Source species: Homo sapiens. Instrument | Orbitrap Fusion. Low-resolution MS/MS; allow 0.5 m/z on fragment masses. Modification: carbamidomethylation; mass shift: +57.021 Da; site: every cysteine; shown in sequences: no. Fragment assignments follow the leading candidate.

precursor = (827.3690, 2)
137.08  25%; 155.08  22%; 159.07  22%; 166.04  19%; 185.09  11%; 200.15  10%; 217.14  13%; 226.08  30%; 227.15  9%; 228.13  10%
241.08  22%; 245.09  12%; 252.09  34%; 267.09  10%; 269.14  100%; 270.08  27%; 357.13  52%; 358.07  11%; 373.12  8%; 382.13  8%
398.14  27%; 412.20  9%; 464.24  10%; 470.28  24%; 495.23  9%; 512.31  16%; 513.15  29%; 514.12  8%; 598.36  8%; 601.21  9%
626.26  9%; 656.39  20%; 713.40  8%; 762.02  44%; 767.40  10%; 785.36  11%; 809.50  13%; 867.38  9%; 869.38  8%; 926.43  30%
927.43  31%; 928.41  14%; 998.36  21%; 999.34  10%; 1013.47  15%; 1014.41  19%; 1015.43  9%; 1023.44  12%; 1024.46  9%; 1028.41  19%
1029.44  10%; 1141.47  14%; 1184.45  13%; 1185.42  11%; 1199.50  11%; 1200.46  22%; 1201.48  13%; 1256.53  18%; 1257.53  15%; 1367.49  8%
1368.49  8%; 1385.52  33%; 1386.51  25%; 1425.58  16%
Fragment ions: y1+ at 155.08; y2+ at 270.08; y3+ at 357.13; y4+ at 470.28; y5+ at 656.39; y6+ at 785.36; y8+ at 1028.41; y9+ at 1141.47; y10+ at 1256.53; y11+ at 1385.52; y12++ at 762.02; b2+ at 269.14; b3+ at 398.14; b4+ at 513.15; b5+ at 626.26; b7+ at 869.38; b8+ at 998.36; b9+ at 1184.45; y1-H2O+ at 137.08; y6-H2O+ at 767.40; b4-H2O+ at 495.23; a2+ at 241.08; y2-H2O+ or b2-NH3+ at 252.09; imm W at 159.07; y3+ M+1 at 358.07; b4+ M+1 at 514.12; b8+ M+1 at 999.34; y8+ M+1 at 1029.44; b9+ M+1 at 1185.42; y10+ M+1 at 1257.53; y11+ M+1 at 1386.51
Possible identities:
* MHEDINEEWISDK(+8.01) - 99%
Elemental formula: C64[13C]6H104N16[15N]2O26S; Calculated monoisotopic mass: 1652.7232 Da; Precursor mass error: +0.2 ppm; Intensity explained: 62%; From protein: NADH-ubiquinone oxidoreductase 75 kDa subunit, mitochondrial (NDUFS1, P28331); Taxon: Homo sapiens; Residues whose order the peaks leave open: N6-E7